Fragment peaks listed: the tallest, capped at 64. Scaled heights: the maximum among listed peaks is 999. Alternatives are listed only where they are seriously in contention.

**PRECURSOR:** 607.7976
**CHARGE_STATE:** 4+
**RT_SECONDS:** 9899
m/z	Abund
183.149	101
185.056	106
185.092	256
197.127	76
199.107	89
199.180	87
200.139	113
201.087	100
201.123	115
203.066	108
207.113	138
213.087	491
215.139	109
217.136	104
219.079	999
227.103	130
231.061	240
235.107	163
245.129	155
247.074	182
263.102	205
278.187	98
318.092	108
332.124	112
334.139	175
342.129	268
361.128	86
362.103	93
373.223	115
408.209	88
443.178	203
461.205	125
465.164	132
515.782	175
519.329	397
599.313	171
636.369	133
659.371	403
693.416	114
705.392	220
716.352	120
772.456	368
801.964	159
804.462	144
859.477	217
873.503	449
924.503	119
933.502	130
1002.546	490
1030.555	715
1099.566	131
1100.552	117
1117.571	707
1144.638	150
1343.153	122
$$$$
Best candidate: DMDDSFDFAIKLPEVGEPFKK
Conf.: 99%
Runners-up: none close
Modified residues: none | Molecular formula: C111H166N24O35S | Calculated mass: 2427.1668 Da | Intensity explained: 37% | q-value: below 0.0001 | From protein: Chlorophyllide reductase, BchX subunit (bchX, Q8KCJ6) | Species: Chlorobaculum tepidum | Order not fixed by the main ion series: D1-M2, D4-F6, F8-I10, K11-L12, G16-E17, P18-K21
Peak annotations:
219.079 → a(2)
1030.555 → y(9)
519.329 → y(4)
705.392 → y(6)
859.477 → y(15)++
247.074 → b(2)
334.139 → internal DFA
515.782 → y(9)++
801.964 → y(14)++
804.462 → y(7)
636.369 → y(11)++
465.164 → internal DDSF
933.502 → y(8)
924.503 → y(16)-NH3++
373.223 → internal PFK
318.092 → internal DDS
362.103 → b(3)

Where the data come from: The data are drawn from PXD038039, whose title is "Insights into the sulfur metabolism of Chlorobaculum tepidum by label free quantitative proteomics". The material is from Chlorobaculum tepidum TLS. Conditions of this sample: material: whole cell lysate; time: 20 hours post incubation. Digestion of the proteins employed trypsin. Tandem mass spectra were obtained by HCD.